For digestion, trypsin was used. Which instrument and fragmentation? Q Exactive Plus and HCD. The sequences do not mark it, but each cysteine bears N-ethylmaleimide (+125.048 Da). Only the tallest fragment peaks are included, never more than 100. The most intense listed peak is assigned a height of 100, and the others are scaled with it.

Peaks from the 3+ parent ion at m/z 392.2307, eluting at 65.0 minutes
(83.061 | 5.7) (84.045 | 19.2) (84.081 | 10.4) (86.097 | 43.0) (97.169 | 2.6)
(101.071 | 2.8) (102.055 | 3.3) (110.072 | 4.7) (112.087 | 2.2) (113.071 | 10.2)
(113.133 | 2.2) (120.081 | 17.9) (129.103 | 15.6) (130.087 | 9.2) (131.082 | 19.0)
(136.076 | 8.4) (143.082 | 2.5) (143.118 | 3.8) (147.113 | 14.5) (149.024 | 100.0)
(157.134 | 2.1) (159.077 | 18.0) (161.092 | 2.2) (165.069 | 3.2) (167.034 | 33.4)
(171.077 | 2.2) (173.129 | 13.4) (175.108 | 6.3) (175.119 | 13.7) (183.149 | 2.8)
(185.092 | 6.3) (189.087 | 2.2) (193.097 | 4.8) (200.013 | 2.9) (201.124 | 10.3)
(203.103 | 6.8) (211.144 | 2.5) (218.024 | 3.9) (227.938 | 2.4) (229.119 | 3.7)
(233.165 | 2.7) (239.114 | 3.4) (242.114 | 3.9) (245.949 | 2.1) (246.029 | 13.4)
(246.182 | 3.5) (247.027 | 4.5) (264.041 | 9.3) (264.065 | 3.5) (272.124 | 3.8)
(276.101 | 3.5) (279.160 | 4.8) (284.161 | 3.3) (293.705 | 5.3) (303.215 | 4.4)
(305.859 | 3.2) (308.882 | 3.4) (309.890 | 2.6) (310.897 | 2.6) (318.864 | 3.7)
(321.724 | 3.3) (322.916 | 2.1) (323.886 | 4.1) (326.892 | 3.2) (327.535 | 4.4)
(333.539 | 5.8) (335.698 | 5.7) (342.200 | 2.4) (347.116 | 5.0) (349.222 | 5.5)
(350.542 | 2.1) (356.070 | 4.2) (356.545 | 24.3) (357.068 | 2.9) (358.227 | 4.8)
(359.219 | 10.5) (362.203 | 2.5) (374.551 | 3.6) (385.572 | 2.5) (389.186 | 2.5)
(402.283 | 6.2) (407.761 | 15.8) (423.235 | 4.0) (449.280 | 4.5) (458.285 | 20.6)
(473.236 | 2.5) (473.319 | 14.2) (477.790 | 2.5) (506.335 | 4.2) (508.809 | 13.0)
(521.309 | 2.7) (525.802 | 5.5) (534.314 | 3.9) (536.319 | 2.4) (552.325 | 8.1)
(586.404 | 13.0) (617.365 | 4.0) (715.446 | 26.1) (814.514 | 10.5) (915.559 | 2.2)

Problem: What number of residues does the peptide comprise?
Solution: Residues: 11.

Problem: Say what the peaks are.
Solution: 84.045 -> imm(E-H2O); 84.081 -> imm(K-NH3); 86.097 -> imm(L/I); 102.055 -> imm(E); 112.087 -> imm(R-NH3); 131.082 -> a2+; 159.077 -> b2+; 175.119 -> y1+; 242.114 -> b3-H2O+; 293.705 -> y5++; 303.215 -> y2+; 305.859 -> y8+++; 342.200 -> int. VEL; 349.222 -> y6-H2O++; 358.227 -> y6++; 402.283 -> y3+; 407.761 -> y7++; 449.280 -> y8-H2O++; 458.285 -> y8++; 473.319 -> y4+; 508.809 -> y9++; 552.325 -> y10++; 586.404 -> y5+; 715.446 -> y6+; 814.514 -> y7+; 915.559 -> y8+

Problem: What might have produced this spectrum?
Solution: {"ASTTVELAVKR": "firm, 99%"}